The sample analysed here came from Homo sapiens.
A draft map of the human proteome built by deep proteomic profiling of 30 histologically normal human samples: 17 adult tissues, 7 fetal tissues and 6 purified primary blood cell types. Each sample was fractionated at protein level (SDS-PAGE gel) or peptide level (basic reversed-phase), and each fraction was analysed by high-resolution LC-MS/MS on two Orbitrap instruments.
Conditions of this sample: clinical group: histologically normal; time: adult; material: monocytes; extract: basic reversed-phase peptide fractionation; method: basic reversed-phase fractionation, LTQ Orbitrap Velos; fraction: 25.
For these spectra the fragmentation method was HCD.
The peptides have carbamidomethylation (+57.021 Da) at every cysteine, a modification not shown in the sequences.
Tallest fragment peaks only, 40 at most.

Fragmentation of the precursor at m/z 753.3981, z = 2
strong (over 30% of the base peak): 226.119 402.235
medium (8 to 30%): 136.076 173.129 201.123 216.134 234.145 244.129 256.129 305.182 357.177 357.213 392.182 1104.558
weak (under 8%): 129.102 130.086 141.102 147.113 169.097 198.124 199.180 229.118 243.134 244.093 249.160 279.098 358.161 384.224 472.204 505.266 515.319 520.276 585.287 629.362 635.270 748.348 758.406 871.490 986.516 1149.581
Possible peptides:
1. (carb)-SLLYDLENLPASK, probability 99%
Formula: C67H108N16O23 | Theoretical neutral mass: 1504.7773 Da | Precursor error: +2.9 ppm | Organism: Homo sapiens | Order not shown by the fragments: S1-L2
Peak annotations: 147.113 [y1], 234.145 [y2], 305.182 [y3], 402.235 [y4], 515.319 [y5], 629.362 [y6], 758.406 [y7], 871.490 [y8], 986.516 [y9], 1149.581 [y10], 244.129 [b2], 357.213 [b3], 520.276 [b4], 1104.558 [b9], 129.102 [y1-H2O], 130.086 [y1-NH3], 384.224 [y4-H2O], 226.119 [b2-H2O], 216.134 [a2], 141.102 [int PA-CO], 169.097 [int PA], 201.123 [int DL-CO], 229.118 [int DL], 243.134 [int LE], 244.093 [int EN], 256.129 [int PAS], 279.098 [int YD], 357.177 [int LEN], 358.161 [int DLE], 392.182 [int LYD], 472.204 [int DLEN], 505.266 [int LLYD], 136.076 [immonium Y]